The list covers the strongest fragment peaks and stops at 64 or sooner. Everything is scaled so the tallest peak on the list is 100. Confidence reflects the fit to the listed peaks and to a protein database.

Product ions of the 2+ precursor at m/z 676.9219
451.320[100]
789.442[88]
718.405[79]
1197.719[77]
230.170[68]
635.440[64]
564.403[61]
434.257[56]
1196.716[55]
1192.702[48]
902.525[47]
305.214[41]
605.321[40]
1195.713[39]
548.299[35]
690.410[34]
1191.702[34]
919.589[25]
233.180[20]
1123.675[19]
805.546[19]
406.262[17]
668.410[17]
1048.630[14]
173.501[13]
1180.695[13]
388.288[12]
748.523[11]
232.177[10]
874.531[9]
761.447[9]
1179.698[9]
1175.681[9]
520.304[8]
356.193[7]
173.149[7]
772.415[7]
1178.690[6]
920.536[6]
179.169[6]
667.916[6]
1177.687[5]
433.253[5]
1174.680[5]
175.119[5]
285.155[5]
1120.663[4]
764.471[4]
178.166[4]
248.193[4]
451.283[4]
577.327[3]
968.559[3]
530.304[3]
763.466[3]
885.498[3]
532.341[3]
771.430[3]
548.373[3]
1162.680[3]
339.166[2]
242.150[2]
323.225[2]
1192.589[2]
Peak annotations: y1 at 451.320, y2 at 564.403, y3 at 635.440, y4 at 748.523, y5 at 805.546, y6 at 919.589, b1 at 434.257, b2 at 548.299, b3 at 605.321, b4 at 718.405, b5 at 789.442, b6 at 902.525, b5-H2O at 771.430, b5-NH3 at 772.415, b6-NH3 at 885.498, a1 at 406.262, a2 at 520.304, a3 at 577.327, a4 at 690.410, a5 at 761.447, a6 at 874.531, prec-H2O++ at 667.916, prec-NH3++ at 668.410, GLA internal at 242.150, NGL internal at 285.155, NGLA internal at 356.193, tag ion at 305.214
Ranking:
1) (+304.21)-ENGLALK(+304.21) (99%)
Mass error: -2.1 ppm
Bonds covered: 6 of 6
Protein: 4'-phosphopantetheine phosphatase (Pank4, Q923S8)
Residues: 530-536
Neutral mass: 1351.829 Da
Stretches of unproven order: none

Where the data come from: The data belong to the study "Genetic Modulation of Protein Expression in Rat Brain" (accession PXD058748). The sample was prepared from Rattus norvegicus. Recorded for this sample: material: whole brain. Protein digestion was performed with trypsin. These are HCD spectra acquired on Orbitrap Fusion.